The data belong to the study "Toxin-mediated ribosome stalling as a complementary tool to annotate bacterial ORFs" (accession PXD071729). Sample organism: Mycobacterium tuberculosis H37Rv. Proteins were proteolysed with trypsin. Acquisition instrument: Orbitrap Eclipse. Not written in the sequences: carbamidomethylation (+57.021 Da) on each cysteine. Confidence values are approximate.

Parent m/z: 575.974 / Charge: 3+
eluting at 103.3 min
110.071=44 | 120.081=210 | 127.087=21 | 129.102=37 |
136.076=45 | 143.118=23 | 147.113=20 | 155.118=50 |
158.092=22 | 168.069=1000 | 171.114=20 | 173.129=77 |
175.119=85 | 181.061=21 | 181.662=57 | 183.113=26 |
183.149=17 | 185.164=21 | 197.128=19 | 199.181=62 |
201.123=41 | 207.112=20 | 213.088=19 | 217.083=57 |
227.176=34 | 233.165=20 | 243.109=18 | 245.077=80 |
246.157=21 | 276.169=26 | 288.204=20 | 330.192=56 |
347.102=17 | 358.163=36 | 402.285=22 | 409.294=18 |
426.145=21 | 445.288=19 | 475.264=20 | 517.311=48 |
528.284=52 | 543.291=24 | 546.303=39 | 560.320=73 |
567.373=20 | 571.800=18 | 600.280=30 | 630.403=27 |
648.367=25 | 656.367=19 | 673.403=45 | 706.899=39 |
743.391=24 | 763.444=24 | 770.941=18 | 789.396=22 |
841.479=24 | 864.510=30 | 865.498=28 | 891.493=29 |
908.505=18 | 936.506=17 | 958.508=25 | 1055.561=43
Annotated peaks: 120.081 is F immonium; 245.077 is b2; 217.083 is a2; 528.284 is y9^2+; 110.071 is H immonium; 1055.561 is y9; 129.102 is y1-H2O; 358.163 is b3; 958.508 is y8; 147.113 is y1; 567.373 is y5; 571.800 is y10^2+
Best candidate: DELLLSPDEFAIVHK
Confidence: fairly confident, 90%
PTMs: none; Molecular formula: C79H124N18O25; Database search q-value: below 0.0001; Taxon: Mycobacterium tuberculosis; Neutral mass: 1724.900 Da; Residues whose order the peaks leave open: D1-E2, D8-F10, A11-H14